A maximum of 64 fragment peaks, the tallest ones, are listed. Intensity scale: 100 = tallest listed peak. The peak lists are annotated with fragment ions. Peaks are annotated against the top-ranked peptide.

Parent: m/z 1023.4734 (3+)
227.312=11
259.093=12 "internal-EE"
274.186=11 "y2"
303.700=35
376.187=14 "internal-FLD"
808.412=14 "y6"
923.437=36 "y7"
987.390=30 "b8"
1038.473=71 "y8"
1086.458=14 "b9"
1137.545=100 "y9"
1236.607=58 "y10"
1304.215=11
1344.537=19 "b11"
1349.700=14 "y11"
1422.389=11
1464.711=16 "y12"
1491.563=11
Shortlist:
1. M[+15.9949]FGYNTQEVEEFLDIVVDDYEELVR (prob. 90%)
Mods: oxidation on M1
Calculated monoisotopic mass: 3067.4008 Da
Precursor error: -0.8 ppm
Share of listed intensity explained: 84%
Protein's organism: Streptococcus mutans
Neutral mass: 3067.398 Da

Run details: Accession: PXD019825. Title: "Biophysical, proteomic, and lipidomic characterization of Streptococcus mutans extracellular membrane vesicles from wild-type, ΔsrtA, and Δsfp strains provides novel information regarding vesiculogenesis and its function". The origin of the sample is Streptococcus mutans serotype C. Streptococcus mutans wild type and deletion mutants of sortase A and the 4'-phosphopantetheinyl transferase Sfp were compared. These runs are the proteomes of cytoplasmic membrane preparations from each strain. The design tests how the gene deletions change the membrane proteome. Protein cleavage by trypsin. The measurements were made on Q Exactive HF.